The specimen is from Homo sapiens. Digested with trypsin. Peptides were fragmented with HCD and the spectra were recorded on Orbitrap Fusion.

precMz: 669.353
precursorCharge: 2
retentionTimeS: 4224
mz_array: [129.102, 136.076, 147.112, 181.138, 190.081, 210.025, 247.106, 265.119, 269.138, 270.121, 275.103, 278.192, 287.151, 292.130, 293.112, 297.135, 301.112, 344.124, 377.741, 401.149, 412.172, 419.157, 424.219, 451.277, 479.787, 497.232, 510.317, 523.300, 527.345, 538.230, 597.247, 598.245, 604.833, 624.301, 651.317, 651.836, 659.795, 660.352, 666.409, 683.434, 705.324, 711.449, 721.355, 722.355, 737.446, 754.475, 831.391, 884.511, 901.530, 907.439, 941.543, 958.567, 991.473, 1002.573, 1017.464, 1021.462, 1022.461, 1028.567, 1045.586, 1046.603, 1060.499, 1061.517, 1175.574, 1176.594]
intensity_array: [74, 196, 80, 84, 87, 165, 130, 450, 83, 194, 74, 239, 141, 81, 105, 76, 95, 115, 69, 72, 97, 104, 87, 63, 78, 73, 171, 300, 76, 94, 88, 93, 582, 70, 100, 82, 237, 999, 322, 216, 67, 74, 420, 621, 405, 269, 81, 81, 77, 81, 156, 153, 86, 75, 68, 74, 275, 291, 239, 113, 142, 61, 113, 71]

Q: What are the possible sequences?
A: EYSGFAGVSR(+6)PR(+6), 99%

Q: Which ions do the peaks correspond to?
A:
mz,ion
136.08,immonium Y
181.14,y1
265.12,a2
275.10,b2-H2O
278.19,y2
292.13,SGF internal
293.11,b2
377.74,y7²⁺
419.16,b4-H2O
451.28,y8²⁺
479.79,y9²⁺
510.32,y4-NH3
523.30,y10²⁺
527.35,y4
604.83,y11²⁺
660.35,precursor-H2O²⁺
666.41,y6-NH3
683.43,y6
737.45,y7-NH3
754.48,y7
884.51,y8-NH3
901.53,y8
941.54,y9-NH3
958.57,y9
1028.57,y10-NH3
1045.59,y10
1060.50,b10

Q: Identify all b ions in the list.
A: b2 and b10.